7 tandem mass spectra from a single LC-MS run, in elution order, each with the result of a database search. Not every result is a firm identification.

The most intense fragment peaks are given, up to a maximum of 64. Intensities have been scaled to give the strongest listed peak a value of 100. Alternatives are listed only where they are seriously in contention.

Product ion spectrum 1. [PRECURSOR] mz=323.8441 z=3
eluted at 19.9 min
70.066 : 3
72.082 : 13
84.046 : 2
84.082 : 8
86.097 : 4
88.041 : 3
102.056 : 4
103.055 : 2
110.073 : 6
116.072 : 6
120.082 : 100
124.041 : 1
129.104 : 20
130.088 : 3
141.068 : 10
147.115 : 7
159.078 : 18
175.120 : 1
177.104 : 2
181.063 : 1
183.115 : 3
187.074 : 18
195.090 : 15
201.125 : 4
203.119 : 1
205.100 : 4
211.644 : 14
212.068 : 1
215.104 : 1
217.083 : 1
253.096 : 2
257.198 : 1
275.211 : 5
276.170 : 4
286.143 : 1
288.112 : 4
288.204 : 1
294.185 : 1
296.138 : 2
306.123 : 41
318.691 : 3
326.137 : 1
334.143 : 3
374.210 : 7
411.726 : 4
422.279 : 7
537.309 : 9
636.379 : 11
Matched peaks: 147.115 (y1); 636.379 (y5); 318.691 (y5^2); 411.726 (y7^2); 205.100 (b2); 334.143 (b3); 129.104 (y1-H2O); 130.088 (y1-NH3); 374.210 (y6-H2O^2); 177.104 (a2); 159.078 (GE-CO internal); 187.074 (GE internal); 72.082 (immonium V); 84.046 (immonium E-H2O); 84.082 (immonium K-NH3); 86.097 (immonium L/I); 102.056 (immonium E); 120.082 (immonium F)
Putative peptide: FGENLVYK (prob. 35%)

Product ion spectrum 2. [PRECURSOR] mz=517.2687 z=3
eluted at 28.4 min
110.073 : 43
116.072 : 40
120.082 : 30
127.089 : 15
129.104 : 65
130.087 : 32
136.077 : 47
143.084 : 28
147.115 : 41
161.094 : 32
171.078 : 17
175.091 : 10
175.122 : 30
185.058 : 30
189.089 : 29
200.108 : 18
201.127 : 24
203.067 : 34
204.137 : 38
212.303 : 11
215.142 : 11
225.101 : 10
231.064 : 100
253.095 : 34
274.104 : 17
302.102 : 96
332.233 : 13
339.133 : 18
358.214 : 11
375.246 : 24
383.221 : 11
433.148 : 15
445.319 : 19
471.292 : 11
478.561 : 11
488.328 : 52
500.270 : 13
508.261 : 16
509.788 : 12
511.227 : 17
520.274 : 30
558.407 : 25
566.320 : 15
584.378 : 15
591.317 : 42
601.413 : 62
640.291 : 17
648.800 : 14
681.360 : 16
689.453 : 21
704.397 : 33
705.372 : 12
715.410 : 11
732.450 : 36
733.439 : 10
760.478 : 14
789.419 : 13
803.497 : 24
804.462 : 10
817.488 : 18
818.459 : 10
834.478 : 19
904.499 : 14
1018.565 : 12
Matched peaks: 175.122 (y1); 383.221 (y3); 520.274 (y4); 591.317 (y5); 704.397 (y6); 817.488 (y7); 904.499 (y8); 1018.565 (y9); 509.788 (y9^2); 566.320 (y10^2); 681.360 (y12^2); 189.089 (b2); 171.078 (b2-H2O); 161.094 (a2); 110.073 (immonium H)
Putative peptide: STDDLNSLIAHAHR (prob. 99%)
Error: +12.8 ppm; Intensity explained: 22%

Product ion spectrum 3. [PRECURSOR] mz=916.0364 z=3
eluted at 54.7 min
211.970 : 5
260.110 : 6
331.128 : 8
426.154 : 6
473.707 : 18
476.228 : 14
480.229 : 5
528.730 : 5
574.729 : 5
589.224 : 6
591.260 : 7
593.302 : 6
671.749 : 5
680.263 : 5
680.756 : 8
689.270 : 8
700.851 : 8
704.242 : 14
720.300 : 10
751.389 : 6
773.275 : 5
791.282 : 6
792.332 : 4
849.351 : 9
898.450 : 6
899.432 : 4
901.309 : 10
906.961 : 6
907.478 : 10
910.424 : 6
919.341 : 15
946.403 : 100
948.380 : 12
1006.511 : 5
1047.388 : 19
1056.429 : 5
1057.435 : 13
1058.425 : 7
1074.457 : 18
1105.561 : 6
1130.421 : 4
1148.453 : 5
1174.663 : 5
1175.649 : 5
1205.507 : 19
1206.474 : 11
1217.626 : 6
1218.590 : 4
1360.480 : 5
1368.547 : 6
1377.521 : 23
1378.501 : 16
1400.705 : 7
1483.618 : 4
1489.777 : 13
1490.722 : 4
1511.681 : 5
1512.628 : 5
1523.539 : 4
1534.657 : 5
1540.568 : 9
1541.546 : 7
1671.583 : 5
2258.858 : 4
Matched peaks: 476.228 (y3); 591.260 (y4); 720.300 (y5); 849.351 (y6); 946.403 (y7); 473.707 (y7^2); 1074.457 (y8); 1205.507 (y9); 1368.547 (y10); 1483.618 (y11); 1378.501 (b11); 1541.546 (b12); 1056.429 (y8-H2O); 1057.435 (y8-NH3); 528.730 (y8-H2O^2); 1360.480 (b11-H2O); 680.756 (b11-H2O^2); 1523.539 (b12-H2O); 260.110 (MQ internal); 331.128 (DSQ internal)
Putative peptide: [+43.0058]-MDHYDSQQTNDYMQPEEDWDR (prob. 30%)

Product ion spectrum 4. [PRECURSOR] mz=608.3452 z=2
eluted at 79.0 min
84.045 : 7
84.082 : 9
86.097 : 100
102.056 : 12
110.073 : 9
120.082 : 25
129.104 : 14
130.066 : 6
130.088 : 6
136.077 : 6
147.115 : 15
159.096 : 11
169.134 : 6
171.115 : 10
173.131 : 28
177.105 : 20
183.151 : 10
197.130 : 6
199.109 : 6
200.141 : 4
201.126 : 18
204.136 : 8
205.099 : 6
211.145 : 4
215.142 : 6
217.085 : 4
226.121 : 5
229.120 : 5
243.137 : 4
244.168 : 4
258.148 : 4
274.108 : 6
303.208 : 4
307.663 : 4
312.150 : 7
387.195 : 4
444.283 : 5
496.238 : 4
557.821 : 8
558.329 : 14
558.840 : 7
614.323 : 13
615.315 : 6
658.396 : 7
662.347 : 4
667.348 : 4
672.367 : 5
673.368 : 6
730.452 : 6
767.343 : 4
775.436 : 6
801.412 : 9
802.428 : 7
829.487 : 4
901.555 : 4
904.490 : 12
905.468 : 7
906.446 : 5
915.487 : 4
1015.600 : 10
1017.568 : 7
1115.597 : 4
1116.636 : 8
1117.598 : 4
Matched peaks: 147.115 (y1); 204.136 (y2); 303.208 (y3); 662.347 (y6); 775.436 (y7); 904.490 (y8); 1017.568 (y9); 557.821 (y10^2); 199.109 (b2); 129.104 (y1-H2O); 130.088 (y1-NH3); 171.115 (a2); 84.045 (immonium E-H2O); 84.082 (immonium K-NH3); 86.097 (immonium L/I); 102.056 (immonium E)
Putative peptide: TPIEIDMIVGK (prob. 99%)
Error: +14.6 ppm; Intensity explained: 39%

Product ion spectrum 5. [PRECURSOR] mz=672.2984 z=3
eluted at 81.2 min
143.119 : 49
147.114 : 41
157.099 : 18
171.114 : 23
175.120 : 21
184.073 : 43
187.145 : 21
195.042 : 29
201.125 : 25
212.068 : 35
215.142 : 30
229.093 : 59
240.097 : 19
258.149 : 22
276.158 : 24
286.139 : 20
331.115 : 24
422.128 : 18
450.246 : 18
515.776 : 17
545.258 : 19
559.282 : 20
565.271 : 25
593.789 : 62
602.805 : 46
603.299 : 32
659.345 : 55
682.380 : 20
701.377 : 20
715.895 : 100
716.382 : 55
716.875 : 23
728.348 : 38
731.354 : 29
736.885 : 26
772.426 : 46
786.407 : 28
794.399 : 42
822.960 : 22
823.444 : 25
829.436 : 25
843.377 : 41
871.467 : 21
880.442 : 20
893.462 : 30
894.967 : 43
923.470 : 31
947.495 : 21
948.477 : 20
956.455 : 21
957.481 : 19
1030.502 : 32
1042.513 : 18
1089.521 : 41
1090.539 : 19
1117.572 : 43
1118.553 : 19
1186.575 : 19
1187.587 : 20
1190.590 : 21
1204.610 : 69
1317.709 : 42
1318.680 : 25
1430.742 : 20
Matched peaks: 175.120 (y1); 450.246 (y3); 565.271 (y4); 728.348 (y5); 843.377 (y6); 956.455 (y7)
Putative peptide: AAEMYGSSFDLDYDFQR (prob. 90%)
Error: +15.8 ppm; Intensity explained: 8%

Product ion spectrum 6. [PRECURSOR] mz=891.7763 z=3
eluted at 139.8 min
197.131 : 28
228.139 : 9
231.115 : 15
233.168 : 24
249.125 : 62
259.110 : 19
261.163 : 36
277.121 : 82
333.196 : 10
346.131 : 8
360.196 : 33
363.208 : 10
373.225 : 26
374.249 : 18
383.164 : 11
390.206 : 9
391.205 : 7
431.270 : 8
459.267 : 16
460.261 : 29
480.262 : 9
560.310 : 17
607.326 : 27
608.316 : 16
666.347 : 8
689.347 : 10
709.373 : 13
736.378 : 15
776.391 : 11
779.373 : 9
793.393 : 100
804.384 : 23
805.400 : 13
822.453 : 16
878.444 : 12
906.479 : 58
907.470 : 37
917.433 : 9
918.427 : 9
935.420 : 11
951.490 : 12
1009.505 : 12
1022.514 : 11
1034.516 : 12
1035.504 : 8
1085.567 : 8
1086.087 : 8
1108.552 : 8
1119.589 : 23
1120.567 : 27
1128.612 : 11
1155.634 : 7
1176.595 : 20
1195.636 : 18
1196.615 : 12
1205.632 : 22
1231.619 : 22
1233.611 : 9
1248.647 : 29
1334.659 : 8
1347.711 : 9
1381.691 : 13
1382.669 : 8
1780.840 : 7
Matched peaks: 333.196 (y2); 480.262 (y3); 608.316 (y4); 709.373 (y5); 822.453 (y6); 951.490 (y7); 1022.514 (y8); 1119.589 (y9); 1176.595 (y10); 1334.659 (y12); 261.163 (b2); 374.249 (b3); 776.391 (b7); 233.168 (a2)
Putative peptide: FLIMAAEMEQSSGTGPAELTQFWK as its M+1 isotope (prob. 98%)
Intensity explained: 19%

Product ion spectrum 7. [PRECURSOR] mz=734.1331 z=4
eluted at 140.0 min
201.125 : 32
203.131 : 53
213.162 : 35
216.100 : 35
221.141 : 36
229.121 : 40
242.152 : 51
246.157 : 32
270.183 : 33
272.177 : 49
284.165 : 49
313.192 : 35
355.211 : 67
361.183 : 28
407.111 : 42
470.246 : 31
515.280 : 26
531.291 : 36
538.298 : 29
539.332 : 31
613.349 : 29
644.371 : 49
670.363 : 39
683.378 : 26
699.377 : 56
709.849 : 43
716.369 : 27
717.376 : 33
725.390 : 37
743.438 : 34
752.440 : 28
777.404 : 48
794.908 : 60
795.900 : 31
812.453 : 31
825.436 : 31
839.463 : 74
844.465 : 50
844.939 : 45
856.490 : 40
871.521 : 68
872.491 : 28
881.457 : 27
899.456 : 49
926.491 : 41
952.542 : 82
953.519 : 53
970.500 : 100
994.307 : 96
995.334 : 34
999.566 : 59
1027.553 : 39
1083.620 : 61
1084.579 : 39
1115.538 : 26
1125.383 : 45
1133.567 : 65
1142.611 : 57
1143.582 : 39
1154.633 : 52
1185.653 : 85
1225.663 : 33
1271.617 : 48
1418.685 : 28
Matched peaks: 355.211 (y3); 539.332 (y5); 699.377 (y6); 812.453 (y7); 926.491 (y8); 1027.553 (y9); 1271.617 (y11); 1418.685 (y12); 709.849 (y12^2); 794.908 (y14^2); 242.152 (b3); 683.378 (b7); 899.456 (b9); 970.500 (b10); 1133.567 (b11); 201.125 (y2-NH3); 881.457 (b9-H2O); 1115.538 (b11-H2O); 270.183 (LVG internal); 313.192 (ALQ internal)
Putative peptide: IGALQEASEAYLVGLFEDTNLC[+57.0215]AIHAK (prob. 99%)
Error: +13.4 ppm; Intensity explained: 31%

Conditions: The sample is from Homo sapiens. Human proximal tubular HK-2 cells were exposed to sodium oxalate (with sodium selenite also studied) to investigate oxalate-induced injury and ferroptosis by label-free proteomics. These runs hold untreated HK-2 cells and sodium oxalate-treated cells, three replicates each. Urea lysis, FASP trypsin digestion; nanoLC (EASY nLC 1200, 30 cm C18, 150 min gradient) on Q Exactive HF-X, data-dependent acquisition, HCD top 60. Recorded for this sample: strain: HK-2; material: cells; treatment: sodium oxalate. Proteins were subjected to digestion with trypsin. Spectra were acquired by HCD fragmentation.